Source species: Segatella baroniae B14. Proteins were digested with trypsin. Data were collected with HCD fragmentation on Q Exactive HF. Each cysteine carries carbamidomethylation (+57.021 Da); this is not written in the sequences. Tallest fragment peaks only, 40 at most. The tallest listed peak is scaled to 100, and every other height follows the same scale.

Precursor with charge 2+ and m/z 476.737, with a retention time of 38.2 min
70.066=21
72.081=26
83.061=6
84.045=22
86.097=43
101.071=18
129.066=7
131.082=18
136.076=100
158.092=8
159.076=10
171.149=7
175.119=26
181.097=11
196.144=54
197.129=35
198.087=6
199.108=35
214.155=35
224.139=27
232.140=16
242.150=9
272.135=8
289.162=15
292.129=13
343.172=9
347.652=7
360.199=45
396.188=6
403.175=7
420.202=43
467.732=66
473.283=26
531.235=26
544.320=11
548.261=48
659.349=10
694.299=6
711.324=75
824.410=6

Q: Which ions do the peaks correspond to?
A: 84.045 imm. Q-NH3 | 86.097 imm. L/I | 101.071 a1 | 136.076 imm. Y | 158.092 y1-NH3 | 175.119 y1 | 214.155 a2 | 224.139 b2-H2O | 242.150 b2 | 272.135 y2-NH3 | 289.162 y2 | 292.129 int YQ | 347.652 y5-NH3^2 | 403.175 y3-NH3 | 420.202 y3 | 467.732 p-H2O^2 | 531.235 y4-NH3 | 548.261 y4 | 694.299 y5-NH3 | 711.324 y5 | 824.410 y6

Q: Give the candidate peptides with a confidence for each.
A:
* QLYQMNR (confidence 0.99)

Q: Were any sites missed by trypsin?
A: No missed cleavages.

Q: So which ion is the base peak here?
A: You are looking at imm. Y at m/z 136.076, which corresponds to the immonium ion of tyrosine.

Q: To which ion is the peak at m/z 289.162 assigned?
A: The signal at m/z 289.162 corresponds to y2, namely the last 2 residues (NR), charge 1+.